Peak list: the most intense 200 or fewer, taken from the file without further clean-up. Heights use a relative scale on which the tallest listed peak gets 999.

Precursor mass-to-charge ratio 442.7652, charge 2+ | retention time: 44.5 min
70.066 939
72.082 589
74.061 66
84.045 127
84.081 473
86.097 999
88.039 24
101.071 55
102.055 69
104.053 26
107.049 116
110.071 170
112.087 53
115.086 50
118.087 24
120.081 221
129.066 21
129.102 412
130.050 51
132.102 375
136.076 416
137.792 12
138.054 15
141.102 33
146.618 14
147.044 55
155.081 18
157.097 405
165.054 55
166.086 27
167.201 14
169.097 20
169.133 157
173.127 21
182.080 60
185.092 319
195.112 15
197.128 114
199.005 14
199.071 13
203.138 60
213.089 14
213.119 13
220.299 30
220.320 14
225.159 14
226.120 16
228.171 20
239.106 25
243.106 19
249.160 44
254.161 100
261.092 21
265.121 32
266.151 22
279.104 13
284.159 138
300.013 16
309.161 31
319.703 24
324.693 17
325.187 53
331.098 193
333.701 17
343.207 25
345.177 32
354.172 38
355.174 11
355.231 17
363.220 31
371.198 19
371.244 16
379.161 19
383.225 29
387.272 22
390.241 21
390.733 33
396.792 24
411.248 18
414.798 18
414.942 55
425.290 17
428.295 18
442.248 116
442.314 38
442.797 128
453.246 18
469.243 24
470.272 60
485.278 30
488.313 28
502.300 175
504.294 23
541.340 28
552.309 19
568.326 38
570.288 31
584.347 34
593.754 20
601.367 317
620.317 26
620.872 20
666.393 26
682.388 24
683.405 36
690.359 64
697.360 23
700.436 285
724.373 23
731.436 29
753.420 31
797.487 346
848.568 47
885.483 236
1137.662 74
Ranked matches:
  SPVVKGNAL (confident, 99%)
Matched intensity: 56%
Cleavages seen: 6 of 8
Protein: Focadhesin (FOCAD, Q5VW36)
Position in protein: 953-961
Precursor neutral mass: 883.516 Da
Residues the ladder does not order: K5-N7
Peak annotations:
| m/z | ion |
|---|---|
| 132.102 | y1 |
| 203.138 | y2 |
| 502.300 | y5 |
| 601.367 | y6 |
| 700.436 | y7 |
| 797.487 | y8 |
| 185.092 | b2 |
| 284.159 | b3 |
| 383.225 | b4 |
| 682.388 | b7 |
| 753.420 | b8 |
| 683.405 | y7-NH3 |
| 390.733 | y8-NH3^2 |
| 266.151 | b3-H2O |
| 157.097 | a2 |
| 355.231 | a4 |
| 169.133 | int PV-CO |
| 197.128 | int PV |
| 228.171 | int VK |
| 243.106 | int GNA |
| 70.066 | P immonium |
| 72.082 | V immonium |
| 84.081 | K-NH3 immonium |
| 86.097 | L/I immonium |

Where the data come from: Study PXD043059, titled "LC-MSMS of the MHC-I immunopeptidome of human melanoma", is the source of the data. Sample species: Homo sapiens. Conditions of this sample: extract: MHC class I immunoprecipitated peptides. Note that the peptides were measured with no protease digestion. MS instrument: orbitrap.